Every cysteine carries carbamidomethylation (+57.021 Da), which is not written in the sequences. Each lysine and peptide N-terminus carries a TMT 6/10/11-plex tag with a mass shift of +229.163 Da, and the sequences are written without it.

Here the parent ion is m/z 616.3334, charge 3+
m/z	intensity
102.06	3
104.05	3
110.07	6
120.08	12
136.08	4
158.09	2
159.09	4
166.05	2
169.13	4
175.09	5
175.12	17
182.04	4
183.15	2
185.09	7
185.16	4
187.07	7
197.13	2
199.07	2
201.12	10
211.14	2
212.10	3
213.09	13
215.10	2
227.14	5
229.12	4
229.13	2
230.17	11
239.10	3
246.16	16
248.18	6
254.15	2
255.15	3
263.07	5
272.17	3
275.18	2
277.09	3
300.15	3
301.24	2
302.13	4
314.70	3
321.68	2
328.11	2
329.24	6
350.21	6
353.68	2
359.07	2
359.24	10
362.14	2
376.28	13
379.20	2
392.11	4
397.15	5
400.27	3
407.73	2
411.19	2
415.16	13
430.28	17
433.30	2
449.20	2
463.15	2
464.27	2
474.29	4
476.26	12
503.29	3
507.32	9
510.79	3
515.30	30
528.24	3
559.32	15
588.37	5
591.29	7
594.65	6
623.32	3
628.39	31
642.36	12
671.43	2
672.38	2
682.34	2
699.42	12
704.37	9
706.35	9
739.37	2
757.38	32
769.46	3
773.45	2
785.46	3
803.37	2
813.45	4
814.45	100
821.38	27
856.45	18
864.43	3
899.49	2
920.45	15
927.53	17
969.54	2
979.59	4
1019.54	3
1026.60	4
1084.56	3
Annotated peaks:
ion	m/z
y_1 +R	175.12
y_2 +A	246.16
y_3 +I	359.24
y_4 +A	430.28
y_5 +E	559.32
y_6 +M(ox)	706.35
y_6^2	353.68
y_7 +D	821.38
y_7^2	411.19
y_8 +V	920.45
b_1 +V	329.24
b_2 +A	400.27
b_3 +D	515.30
b_4 +L	628.39
b_5 +A	699.42
b_6 +D	814.45
b_7 +I	927.53
b_8 +V	1026.60
y_1-NH3	158.09
y_2-NH3	229.13
y_6-CH4SO	642.36
y_6-CH4SO^2	321.68
y_7-CH4SO	757.38
y_7-H2O	803.37
y_7-CH4SO^2	379.20
y_8-CH4SO	856.45
y_9-CH4SO	969.54
y_10-CH4SO	1084.56
a_1	301.24
a_5	671.43
int AD	187.07
int DL-CO	201.12
int VD	215.10
int DL	229.12
int DM(ox)	263.07
int M(ox)E	277.09
int ADL	300.15
int VDM(ox)	362.14
int DM(ox)E	392.11
int DM(ox)EA	463.15
imm. E	102.06
imm. M	104.05
intact tag	230.17
Proposed peptides:
1. VADLADIVDM(ox)EAIAR (confidence 0.99)
Modified residues: oxidation on M10
Chemical formula: C76[13C]4H136N19[15N]O27S
Calculated mass: 1845.9709 Da
Share of listed intensity explained: 65%
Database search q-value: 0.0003

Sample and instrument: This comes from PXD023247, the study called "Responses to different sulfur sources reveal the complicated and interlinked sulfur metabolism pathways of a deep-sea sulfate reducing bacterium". The origin of the sample is Oceanidesulfovibrio marinus. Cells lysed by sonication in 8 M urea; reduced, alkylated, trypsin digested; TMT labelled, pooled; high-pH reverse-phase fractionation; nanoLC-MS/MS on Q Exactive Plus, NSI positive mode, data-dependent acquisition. Conditions of this sample: run type: fraction series; strain: CS1; material: cells. Proteins were proteolysed with trypsin. How were the spectra acquired? On Q Exactive Plus, using HCD.